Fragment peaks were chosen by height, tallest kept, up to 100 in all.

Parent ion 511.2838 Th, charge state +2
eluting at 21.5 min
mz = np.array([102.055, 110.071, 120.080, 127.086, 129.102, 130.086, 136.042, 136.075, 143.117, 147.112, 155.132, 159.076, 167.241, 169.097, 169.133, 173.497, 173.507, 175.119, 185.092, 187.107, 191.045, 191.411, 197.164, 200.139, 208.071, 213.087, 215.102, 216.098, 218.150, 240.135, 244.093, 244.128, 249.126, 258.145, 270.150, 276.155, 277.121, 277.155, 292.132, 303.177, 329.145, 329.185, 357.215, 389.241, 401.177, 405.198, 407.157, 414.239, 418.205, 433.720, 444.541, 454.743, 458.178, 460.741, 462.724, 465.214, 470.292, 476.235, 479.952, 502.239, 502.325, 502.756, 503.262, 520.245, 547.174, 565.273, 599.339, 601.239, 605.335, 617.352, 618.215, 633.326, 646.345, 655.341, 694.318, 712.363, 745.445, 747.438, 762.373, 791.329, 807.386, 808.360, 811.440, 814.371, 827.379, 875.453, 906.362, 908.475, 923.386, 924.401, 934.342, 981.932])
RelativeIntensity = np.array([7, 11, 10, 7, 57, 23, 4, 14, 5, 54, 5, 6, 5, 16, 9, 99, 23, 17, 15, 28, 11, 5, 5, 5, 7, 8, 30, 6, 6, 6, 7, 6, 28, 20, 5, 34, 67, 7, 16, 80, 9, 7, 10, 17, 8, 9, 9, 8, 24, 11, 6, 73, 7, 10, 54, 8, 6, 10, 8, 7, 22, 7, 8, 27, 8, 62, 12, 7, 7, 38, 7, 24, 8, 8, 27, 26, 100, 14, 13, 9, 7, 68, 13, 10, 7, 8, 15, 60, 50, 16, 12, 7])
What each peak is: 102.055 is E immonium | 129.102 is y1-H2O | 130.086 is y1-NH3 | 147.112 is y1 | 249.126 is a2 | 258.145 is y2-H2O | 276.155 is y2 | 277.121 is b2 | 357.215 is int. KDI | 389.241 is y3 | 407.157 is int. M(+31.99)KD | 454.743 is y7 2+ | 502.239 is b4-H2O | 502.325 is y4 | 520.245 is b4 | 599.339 is y5-H2O | 605.335 is a5 | 617.352 is y5 | 633.326 is b5 | 745.445 is y6 | 875.453 is b7 | 908.475 is y7
Candidate sequences: {"IM(+31.99)KDILEK": "90%"}
Modifications: dioxidation on M2; Intensity explained: 40%; Bond coverage: 7 of 7; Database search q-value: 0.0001; Neutral mass: 1020.553 Da; Stretches of unproven order: none

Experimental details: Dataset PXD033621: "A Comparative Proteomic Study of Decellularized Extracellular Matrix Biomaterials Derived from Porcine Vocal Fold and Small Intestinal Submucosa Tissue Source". Species: Sus scrofa. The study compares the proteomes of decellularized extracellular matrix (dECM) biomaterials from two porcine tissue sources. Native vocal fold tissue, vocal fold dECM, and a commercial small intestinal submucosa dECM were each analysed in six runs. Recorded for this sample: material: small intestinal submucosa; treatment: decellularized (commercial). The peptides come from proteins digested with trypsin. What were the spectra measured on? Orbitrap Fusion.